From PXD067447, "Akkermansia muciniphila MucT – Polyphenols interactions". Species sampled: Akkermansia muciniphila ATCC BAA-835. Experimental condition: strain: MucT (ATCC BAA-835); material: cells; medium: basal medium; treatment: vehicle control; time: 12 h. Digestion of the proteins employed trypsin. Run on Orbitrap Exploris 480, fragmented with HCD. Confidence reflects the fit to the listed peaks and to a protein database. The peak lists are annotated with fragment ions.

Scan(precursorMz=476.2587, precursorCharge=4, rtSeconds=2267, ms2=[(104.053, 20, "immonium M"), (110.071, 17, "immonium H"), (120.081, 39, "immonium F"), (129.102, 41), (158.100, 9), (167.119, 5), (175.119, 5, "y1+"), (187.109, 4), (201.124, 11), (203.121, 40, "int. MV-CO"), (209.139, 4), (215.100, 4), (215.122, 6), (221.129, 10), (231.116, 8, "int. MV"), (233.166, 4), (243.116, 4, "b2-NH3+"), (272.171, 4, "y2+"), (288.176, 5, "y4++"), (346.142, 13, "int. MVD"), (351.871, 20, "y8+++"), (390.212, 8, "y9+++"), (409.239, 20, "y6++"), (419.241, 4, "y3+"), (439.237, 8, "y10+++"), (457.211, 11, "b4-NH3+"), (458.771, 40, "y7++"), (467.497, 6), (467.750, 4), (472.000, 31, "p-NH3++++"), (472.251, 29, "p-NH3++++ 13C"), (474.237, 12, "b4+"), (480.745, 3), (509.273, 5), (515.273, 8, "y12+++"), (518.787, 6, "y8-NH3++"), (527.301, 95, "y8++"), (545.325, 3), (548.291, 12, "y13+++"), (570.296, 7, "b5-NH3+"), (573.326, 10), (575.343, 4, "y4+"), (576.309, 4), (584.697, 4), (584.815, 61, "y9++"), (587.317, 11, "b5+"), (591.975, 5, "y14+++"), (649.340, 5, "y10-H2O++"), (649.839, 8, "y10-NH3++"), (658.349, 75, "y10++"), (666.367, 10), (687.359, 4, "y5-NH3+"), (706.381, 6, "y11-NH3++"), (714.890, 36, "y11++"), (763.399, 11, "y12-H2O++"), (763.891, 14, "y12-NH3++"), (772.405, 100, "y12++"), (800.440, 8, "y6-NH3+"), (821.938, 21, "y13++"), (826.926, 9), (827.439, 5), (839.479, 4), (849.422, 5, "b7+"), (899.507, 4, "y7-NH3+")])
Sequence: KMVDIFDHVLERFPR - 99%
Modifications: none
Calculated mass: 1900.9982 Da
Matched intensity: 84%
Cleavages seen: 13 of 14
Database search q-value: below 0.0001
Protein: Redoxin domain protein (Amuc_0260, B2UMF4)
Location: 622-636
Protein's organism: Akkermansia muciniphila
Precursor neutral mass: 1901.006 Da
Order not fixed by the main ion series: L10-E11